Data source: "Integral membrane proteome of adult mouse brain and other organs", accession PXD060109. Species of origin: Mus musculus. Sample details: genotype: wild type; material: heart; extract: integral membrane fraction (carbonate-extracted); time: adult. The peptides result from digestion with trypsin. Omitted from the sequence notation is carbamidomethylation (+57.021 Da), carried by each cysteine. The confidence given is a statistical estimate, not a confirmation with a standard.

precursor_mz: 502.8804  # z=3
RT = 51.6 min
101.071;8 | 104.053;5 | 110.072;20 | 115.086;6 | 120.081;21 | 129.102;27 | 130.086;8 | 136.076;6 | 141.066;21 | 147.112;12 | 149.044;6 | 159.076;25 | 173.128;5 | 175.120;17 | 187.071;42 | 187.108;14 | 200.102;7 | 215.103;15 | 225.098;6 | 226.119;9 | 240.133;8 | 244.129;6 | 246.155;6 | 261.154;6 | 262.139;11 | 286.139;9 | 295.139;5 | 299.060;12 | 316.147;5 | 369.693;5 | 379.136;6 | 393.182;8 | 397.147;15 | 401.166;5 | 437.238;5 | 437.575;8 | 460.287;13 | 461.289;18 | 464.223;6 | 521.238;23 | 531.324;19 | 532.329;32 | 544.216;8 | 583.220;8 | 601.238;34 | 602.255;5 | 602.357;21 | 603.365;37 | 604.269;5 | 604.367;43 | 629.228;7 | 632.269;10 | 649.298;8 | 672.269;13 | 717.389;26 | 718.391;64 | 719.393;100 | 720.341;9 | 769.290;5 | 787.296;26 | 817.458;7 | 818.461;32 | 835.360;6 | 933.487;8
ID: HSGDFGADAQGAMS[Formyl]K [0.90]
Modified residues: formylation on S14
Residues whose order the peaks leave open: H1-S2, G3-D4
Fragment matches:
601.238  b6
129.102  y1-H2O
787.296  b8
521.238  y5
120.081  immonium F
110.072  immonium H
397.147  b4
672.269  b7
147.112  y1
262.139  y2
632.269  y6-NH3
720.341  y7
544.216  b5
583.220  b6-H2O
101.071  immonium Q
130.086  y1-NH3
393.182  y3
649.298  y6
244.129  y2-H2O
225.098  b2
464.223  y4
835.360  y8
379.136  b4-H2O
316.147  y6-H2O^2
769.290  b8-H2O
104.053  immonium M